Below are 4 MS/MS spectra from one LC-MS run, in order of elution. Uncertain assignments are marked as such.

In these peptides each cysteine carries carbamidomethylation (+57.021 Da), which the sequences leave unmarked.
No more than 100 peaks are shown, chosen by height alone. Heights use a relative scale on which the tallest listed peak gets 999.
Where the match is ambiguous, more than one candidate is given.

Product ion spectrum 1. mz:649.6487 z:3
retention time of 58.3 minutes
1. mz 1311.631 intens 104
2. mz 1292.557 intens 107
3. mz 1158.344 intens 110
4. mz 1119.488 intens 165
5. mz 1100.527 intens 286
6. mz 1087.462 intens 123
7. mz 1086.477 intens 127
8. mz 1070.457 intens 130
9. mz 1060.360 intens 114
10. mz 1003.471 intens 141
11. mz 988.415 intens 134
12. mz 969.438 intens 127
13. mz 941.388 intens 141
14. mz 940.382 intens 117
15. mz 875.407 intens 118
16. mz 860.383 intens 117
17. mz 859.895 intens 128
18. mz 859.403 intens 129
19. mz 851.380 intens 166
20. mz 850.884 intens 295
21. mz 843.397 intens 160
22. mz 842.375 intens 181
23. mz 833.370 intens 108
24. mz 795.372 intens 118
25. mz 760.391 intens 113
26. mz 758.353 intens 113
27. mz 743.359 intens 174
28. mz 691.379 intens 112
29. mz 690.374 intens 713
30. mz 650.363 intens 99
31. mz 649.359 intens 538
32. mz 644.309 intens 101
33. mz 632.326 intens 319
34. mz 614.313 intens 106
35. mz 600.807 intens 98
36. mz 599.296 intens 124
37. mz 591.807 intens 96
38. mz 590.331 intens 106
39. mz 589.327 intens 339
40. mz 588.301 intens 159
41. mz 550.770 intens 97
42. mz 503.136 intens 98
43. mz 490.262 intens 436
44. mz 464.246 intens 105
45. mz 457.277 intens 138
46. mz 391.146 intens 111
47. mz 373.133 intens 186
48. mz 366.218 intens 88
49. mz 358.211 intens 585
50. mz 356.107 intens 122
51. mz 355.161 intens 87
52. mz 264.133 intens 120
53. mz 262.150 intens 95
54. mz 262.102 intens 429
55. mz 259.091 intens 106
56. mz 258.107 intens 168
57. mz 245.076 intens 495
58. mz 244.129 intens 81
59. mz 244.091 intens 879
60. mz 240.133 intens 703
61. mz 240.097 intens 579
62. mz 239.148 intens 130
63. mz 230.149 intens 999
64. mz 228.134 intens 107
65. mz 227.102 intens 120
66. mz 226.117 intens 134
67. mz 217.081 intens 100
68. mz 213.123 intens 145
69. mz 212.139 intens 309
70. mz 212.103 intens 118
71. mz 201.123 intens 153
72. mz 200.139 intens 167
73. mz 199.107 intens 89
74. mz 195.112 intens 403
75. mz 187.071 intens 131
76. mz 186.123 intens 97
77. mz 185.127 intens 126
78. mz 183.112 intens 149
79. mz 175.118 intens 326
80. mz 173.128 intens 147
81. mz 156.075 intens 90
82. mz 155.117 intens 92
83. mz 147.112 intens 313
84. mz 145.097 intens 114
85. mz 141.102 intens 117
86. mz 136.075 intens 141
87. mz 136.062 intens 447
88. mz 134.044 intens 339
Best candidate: unidentified

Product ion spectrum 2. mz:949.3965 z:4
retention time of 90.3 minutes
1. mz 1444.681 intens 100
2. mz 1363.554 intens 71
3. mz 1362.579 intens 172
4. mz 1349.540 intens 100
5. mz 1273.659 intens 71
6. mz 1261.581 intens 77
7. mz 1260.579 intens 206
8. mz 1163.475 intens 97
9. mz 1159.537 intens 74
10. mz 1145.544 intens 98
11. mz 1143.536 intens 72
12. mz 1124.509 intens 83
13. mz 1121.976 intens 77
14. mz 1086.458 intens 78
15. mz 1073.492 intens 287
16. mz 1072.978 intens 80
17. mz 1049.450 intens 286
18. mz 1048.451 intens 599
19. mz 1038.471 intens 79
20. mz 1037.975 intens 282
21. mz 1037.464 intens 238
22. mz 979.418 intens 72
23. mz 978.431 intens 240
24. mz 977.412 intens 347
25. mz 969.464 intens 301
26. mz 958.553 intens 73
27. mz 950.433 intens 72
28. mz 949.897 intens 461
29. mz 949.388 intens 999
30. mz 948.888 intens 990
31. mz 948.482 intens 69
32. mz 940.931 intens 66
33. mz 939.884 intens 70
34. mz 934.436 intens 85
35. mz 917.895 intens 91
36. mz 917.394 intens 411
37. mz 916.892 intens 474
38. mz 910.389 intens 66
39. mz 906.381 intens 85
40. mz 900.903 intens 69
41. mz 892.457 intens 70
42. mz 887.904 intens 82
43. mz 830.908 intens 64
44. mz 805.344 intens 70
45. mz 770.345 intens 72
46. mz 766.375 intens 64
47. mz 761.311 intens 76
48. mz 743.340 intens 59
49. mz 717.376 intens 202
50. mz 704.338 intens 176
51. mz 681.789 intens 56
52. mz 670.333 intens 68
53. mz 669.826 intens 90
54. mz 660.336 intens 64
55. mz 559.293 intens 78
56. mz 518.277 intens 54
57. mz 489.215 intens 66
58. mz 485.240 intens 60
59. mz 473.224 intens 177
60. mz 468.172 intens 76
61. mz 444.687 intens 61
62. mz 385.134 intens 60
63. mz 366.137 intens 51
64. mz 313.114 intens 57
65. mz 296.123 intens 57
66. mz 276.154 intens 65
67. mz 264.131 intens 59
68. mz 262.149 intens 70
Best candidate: no confident match

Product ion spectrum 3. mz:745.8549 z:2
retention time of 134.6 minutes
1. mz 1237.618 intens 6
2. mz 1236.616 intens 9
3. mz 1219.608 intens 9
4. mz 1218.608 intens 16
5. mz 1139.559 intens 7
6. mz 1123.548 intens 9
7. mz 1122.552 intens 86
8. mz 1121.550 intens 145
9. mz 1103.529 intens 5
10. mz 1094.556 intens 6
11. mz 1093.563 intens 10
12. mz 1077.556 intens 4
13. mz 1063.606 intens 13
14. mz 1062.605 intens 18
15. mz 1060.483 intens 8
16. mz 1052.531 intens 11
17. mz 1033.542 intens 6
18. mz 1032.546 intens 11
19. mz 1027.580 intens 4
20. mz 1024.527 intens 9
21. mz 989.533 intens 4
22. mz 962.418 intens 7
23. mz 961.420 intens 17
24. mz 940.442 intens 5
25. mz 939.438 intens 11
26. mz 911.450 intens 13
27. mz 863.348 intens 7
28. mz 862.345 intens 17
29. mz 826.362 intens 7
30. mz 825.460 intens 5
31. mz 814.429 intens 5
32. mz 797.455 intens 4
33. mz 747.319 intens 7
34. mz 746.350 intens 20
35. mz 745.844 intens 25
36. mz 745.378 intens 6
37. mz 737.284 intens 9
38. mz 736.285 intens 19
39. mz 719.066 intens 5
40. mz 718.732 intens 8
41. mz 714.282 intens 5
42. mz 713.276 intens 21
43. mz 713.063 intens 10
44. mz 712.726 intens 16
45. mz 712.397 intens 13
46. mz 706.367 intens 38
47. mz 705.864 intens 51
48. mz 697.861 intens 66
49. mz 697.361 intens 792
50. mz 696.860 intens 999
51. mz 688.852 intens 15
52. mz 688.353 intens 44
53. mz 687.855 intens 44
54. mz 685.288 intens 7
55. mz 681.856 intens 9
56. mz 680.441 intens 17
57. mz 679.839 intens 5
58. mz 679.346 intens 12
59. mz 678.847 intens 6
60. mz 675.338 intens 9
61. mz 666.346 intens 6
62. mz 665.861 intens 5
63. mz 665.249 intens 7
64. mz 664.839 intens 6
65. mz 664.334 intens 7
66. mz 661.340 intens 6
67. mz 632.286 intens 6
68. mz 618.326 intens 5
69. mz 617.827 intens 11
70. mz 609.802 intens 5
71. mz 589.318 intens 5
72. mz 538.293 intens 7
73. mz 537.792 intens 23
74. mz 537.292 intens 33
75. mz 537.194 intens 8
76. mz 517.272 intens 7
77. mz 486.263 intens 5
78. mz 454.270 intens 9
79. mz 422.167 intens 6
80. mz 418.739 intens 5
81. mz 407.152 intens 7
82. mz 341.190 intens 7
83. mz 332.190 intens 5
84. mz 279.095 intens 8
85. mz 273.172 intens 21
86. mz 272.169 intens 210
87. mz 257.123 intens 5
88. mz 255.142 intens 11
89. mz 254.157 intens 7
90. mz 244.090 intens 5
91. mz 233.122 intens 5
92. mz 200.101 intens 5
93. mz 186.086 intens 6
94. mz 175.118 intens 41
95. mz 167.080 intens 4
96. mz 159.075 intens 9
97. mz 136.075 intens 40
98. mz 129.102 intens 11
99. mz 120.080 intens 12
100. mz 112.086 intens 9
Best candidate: YDYSSLQPQHPR (about even)
Assignments: [(272.17, "y2+"), (175.12, "y1+"), (136.08, "imm(Y)"), (537.29, "y4+"), (273.17, "y2+ isotope"), (255.14, "y2-NH3+"), (112.09, "imm(R-NH3)"), (279.10, "b2+"), (664.33, "y11++"), (538.29, "y4+ isotope"), (664.84, "y11++ isotope")]

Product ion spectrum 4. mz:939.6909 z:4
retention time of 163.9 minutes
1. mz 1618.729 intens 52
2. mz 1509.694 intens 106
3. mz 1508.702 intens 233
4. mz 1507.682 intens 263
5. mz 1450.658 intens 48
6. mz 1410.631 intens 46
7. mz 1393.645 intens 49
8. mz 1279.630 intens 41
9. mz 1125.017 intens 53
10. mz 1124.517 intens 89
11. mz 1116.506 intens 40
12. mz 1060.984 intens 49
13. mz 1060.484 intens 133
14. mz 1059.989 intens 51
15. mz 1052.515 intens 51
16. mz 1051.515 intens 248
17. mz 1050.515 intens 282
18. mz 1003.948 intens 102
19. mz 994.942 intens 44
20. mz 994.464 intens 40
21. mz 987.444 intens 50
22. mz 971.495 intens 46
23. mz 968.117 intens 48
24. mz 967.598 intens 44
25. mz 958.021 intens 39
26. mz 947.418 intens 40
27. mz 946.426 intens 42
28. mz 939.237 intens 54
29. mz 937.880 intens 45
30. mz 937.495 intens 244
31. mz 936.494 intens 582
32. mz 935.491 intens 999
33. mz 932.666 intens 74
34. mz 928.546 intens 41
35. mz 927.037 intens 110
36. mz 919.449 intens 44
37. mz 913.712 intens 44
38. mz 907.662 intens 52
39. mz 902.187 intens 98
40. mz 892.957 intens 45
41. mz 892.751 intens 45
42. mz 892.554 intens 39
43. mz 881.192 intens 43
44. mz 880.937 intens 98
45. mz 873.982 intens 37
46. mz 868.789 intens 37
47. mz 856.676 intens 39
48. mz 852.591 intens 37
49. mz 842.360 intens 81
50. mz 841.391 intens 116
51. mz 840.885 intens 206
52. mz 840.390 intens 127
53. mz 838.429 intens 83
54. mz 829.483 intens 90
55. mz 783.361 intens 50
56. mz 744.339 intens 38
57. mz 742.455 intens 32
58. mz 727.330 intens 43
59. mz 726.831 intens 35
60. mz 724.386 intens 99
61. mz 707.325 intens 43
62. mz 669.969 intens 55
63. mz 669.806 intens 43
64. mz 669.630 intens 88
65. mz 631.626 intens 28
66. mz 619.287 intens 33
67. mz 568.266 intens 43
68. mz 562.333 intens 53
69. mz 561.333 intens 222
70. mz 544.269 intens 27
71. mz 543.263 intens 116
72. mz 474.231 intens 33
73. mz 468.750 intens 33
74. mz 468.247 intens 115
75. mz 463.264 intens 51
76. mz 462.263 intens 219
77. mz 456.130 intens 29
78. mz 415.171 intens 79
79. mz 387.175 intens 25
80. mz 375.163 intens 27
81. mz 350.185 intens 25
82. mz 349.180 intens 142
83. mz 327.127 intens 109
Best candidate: unidentified
A peptide near this m/z would explain some peaks: HGGYKPSDEHKTDLNPDNLQGGDDLDPNYVLSSR (4+, m/z 939.19): y3+ 349.18, b4+ 415.17, y5+ 561.33, y8+ 935.49, y9+ 1050.52

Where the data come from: Organisms in this study: Macaca mulatta and Rattus norvegicus. Sample conditions: material: dorsolateral prefrontal cortex; time: 19.5 years of age; age group: aged, low tau phosphorylation; extract: heat-stable fraction, TiO2 phosphopeptide enrichment. The proteins were cleaved with trypsin. Data were collected on Q Exactive.